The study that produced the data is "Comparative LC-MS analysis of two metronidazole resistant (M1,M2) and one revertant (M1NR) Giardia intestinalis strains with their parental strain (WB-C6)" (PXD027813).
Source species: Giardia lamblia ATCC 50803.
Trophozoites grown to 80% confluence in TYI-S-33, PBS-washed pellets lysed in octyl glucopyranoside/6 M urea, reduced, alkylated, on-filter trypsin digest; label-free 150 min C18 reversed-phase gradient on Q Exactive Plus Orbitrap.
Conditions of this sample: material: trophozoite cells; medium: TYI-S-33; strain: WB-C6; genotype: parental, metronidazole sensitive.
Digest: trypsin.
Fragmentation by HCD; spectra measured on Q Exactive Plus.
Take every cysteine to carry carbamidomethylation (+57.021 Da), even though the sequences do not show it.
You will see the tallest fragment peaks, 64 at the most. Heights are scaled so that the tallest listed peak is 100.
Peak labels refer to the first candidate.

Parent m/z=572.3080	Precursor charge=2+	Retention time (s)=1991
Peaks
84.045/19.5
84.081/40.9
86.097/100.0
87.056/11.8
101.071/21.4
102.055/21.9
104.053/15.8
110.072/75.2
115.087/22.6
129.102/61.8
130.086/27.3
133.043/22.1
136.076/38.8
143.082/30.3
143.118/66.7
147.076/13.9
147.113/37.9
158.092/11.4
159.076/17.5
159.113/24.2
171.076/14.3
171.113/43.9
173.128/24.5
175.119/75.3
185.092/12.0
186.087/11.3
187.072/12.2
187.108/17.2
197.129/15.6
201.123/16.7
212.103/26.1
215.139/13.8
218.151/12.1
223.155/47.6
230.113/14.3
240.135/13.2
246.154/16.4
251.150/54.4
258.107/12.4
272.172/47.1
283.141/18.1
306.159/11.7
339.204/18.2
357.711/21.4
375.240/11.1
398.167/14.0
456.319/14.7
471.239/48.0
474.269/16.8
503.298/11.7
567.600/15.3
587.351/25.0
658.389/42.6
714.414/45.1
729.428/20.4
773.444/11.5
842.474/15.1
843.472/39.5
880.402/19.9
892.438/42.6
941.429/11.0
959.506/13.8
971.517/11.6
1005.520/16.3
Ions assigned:
175.119,y1
246.154,y2
474.269,y4
587.351,y5
658.389,y6
729.428,y7
843.472,y8
143.082,b2
230.113,b3
158.092,y1-NH3
212.103,b3-H2O
283.141,b4-H2O
398.167,b5-NH3
115.087,a2
84.045,E-H2O immonium
86.097,L/I immonium
87.056,N immonium
102.055,E immonium
Call: AASANAALVEAR (0.99)
Chemical formula: C47H82N16O17
Calculated mass: 1142.6044 Da
Matched intensity: 31%
Bond coverage: 9 of 11
Source protein: Large ribosomal subunit protein uL4 (GL50803_0017547, A8B7H8)
Residues: 119-130
Neutral mass: 1142.601 Da
Order taken from the database: V9-E10